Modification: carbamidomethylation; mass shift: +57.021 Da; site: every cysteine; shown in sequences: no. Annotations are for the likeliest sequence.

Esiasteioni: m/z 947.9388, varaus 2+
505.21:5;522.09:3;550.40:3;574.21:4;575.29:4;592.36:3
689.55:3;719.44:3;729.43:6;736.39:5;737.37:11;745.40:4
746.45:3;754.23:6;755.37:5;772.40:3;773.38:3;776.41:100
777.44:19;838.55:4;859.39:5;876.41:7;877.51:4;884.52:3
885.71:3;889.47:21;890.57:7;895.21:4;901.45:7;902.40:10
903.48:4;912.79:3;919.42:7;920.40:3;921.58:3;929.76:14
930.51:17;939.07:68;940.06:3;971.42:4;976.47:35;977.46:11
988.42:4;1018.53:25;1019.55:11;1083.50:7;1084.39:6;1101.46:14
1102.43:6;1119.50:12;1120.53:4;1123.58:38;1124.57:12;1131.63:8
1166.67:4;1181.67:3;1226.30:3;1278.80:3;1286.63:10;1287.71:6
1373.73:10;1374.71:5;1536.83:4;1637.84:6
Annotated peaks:
y7: 776.41
y8 +L: 889.47
y9 +S: 976.47
y10 +F: 1123.58
y11 +Y: 1286.63
y12 +S: 1373.73
y13 +Y: 1536.83
y14 +T: 1637.84
b4: 522.09
b6 +SY: 772.40
b7 +F: 919.42
b9 +SL: 1119.50
b4-NH3: 505.21
b5-NH3: 592.36
b6-H2O: 754.23
b7-H2O: 901.45
b7-NH3: 902.40
b8-H2O: 988.42
b9-H2O: 1101.46
precursor-H2O++: 939.07
y7 iso1: 777.44
y8 iso1: 890.57
b7-NH3 iso1: 903.48
b7 iso1: 920.40
y9 iso1: 977.46
b9 iso1: 1120.53
y10 iso1: 1124.57
y11 iso1: 1287.71
y12 iso1: 1374.71
Best match: QETYSYFSLPFCAGPK - firm
Modifications: only the fixed ones | Calculated monoisotopic mass: 1893.8607 Da | Precursor mass error: +1.2 ppm | Bond coverage: 8 of 15 | Residues the ladder does not order: Q1-E2, P10-K16

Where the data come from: Sampled organism(s): Magallana gigas. Sample conditions: material: gill mitochondria; extract: phosphoprotein-enriched mitochondrial proteins. Proteolysis: trypsin. Fragment m/z values are accurate only to about 0.5.